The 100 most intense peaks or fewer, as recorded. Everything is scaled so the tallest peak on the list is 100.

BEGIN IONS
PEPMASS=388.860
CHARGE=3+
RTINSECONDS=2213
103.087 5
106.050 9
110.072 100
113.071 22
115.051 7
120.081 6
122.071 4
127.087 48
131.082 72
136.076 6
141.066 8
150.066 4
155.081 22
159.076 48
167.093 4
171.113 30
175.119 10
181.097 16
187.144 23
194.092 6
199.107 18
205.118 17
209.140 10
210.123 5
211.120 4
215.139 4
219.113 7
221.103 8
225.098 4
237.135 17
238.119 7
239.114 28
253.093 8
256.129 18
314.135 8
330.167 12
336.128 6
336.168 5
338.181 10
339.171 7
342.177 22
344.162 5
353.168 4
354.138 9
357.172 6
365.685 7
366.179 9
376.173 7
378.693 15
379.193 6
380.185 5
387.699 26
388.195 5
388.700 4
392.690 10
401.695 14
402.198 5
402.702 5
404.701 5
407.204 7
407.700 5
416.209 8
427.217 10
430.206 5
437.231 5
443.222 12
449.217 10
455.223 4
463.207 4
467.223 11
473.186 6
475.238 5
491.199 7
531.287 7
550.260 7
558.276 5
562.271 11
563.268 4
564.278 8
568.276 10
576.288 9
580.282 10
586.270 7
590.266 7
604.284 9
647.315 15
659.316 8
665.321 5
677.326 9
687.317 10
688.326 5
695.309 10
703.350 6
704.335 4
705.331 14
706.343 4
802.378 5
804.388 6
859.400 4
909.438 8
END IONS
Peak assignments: y1 106.050 | immonium H 110.072 | a2 131.082 | b2-H2O 141.066 | b2 159.076 | y2 205.118 | b3-H2O 238.119 | b3 256.129 | int. TLD 330.167 | int. DHT-H2O 336.128 | y9^3 336.168 | int. THV 338.181 | y3 342.177 | int. DHT 354.138 | b4 357.172 | int. LDH 366.179 | int. HTH 376.173 | y7^2 404.701 | int. PTLD 427.217 | y4 443.222 | y8^2 455.223 | int. TLDH 467.223 | int. HTHV 475.238 | int. DHTH 491.199 | y5-H2O 562.271 | int. PTLDH 564.278 | y5 580.282 | int. PTLDHT 665.321 | y6 695.309 | b7-H2O 704.335 | y8 909.438
Possible sequences:
  TGPTLDHTHVS - firm
Mods: none
Molecular formula: C49H77N15O18
Calculated mass: 1163.5571 Da
Intensity explained: 42%
Backbone bonds with an ion: 9 of 10
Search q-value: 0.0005
Neutral mass: 1163.558 Da
Peptide ends: one end was not made by the enzyme

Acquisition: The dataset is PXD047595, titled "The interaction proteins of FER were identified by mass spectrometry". Biological source: Arabidopsis thaliana. Recorded for this sample: genotype: FER-GFP transgenic; treatment: FER-GFP pull-down. Protein cleavage by trypsin. Fragmentation: HCD; instrument: Q Exactive Plus.